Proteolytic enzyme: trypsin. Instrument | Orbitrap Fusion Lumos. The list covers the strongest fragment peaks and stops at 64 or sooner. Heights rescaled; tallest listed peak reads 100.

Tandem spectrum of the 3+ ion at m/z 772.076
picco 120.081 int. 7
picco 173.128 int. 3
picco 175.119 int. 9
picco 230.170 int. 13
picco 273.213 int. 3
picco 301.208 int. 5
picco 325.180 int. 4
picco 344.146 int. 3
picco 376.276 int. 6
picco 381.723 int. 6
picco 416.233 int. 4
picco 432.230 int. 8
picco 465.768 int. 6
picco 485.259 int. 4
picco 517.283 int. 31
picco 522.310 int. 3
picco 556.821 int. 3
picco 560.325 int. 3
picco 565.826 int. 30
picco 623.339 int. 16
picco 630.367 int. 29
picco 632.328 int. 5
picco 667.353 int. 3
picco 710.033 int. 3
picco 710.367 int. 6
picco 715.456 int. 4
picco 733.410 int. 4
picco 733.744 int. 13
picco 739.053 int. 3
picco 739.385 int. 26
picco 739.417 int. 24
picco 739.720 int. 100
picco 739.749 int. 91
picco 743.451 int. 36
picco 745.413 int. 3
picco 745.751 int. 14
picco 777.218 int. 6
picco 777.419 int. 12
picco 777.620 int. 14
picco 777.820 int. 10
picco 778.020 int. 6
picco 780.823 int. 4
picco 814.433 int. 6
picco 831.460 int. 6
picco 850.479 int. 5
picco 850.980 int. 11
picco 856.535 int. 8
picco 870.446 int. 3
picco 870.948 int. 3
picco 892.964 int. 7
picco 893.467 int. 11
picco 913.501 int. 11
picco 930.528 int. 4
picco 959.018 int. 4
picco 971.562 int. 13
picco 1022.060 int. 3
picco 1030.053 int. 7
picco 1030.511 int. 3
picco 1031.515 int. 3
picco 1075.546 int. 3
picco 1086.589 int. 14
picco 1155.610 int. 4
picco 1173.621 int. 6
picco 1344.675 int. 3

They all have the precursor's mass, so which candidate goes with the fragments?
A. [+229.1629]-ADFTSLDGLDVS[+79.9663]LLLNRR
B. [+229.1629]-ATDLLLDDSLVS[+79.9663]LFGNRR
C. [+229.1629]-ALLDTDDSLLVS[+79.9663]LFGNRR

The answer is B. The b and y ion matches total 3 for A, 11 for B and 6 for C.

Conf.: secure
Peak labels:
743.451 → b5
517.283 → b3
565.826 → y10-98^2+
630.367 → b4
739.417 → precursor-98^3+
623.339 → y11-98^2+
1086.589 → b8
230.170 → tag ion
971.562 → b7
175.119 → y1
856.535 → b6
120.081 → imm F
1173.621 → b9
381.723 → y6^2+
465.768 → y8-98^2+
831.460 → y7-98
850.479 → y15-98^2+
301.208 → b1
632.328 → y5-17
1155.610 → b9-18
416.233 → y7-98^2+
325.180 → y5^2+
930.528 → y8-98
485.259 → y4-17
715.456 → a5
745.413 → y6-17
344.146 → internal-LDD
273.213 → a1
522.310 → y9-98^2+